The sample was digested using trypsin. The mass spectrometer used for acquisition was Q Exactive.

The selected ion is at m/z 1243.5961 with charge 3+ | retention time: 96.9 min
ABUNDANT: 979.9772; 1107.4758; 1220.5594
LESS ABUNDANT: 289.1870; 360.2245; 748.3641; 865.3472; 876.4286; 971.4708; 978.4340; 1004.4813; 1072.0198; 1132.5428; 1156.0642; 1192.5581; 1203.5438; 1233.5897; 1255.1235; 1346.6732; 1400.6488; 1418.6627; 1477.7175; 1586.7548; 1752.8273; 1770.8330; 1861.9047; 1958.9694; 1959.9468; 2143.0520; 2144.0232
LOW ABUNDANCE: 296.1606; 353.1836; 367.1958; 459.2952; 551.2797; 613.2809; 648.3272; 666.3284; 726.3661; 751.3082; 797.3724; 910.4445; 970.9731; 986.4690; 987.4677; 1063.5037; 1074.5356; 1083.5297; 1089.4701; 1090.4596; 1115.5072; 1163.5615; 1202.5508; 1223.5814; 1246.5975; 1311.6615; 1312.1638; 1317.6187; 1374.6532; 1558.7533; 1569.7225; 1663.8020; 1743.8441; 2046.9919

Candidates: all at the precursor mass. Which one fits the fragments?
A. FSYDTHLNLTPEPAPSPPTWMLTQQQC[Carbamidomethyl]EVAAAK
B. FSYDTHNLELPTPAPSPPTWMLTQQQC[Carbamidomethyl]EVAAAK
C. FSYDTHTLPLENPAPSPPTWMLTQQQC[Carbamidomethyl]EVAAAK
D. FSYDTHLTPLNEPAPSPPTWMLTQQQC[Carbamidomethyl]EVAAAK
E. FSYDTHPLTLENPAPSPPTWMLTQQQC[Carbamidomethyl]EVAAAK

FSYDTHNLELPTPAPSPPTWMLTQQQC[Carbamidomethyl]EVAAAK (B). Matched b and y ions per candidate: 23 for A, 28 for B, 21 for C, 21 for D and 21 for E.

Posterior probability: 0.99
Fragment assignments:
* 289.19 = y3
* 296.16 = int(PTP)
* 353.18 = int(PAPS)
* 360.22 = y4
* 367.20 = int(PTPA)
* 459.30 = y5
* 551.28 = int(PTPAPS)
* 613.28 = int(PPTWM)
* 666.33 = int(PSPPTW)
* 726.37 = int(PPTWML)
* 748.36 = y7
* 751.31 = b6
* 865.35 = b7
* 876.43 = y8
* 970.97 = y17-18^2
* 971.47 = y17-17^2
* 978.43 = b8
* 979.98 = y17^2
* 986.47 = y9-18
* 987.47 = y9-17
* 1004.48 = y9
* 1063.50 = y19-17^2
* 1072.02 = y19^2
* 1089.47 = b9-18
* 1090.46 = b9-17
* 1107.48 = b9
* 1115.51 = y10-17
* 1132.54 = y10
* 1156.06 = y21^2
* 1192.56 = a10
* 1202.55 = b10-18
* 1203.54 = b10-17
* 1220.56 = b10
* 1233.59 = y11
* 1246.60 = y23-17^2
* 1255.12 = y23^2
* 1311.66 = y24^2
* 1312.16 = y24^2 M+1
* 1317.62 = b11
* 1346.67 = y12
* 1400.65 = b12-18
* 1418.66 = b12
* 1477.72 = y13
* 1558.75 = a14
* 1569.72 = b14-17
* 1586.75 = b14
* 1663.80 = y14
* 1752.83 = b16-18
* 1770.83 = b16
* 1861.90 = y16
* 1958.97 = y17
* 2143.05 = y19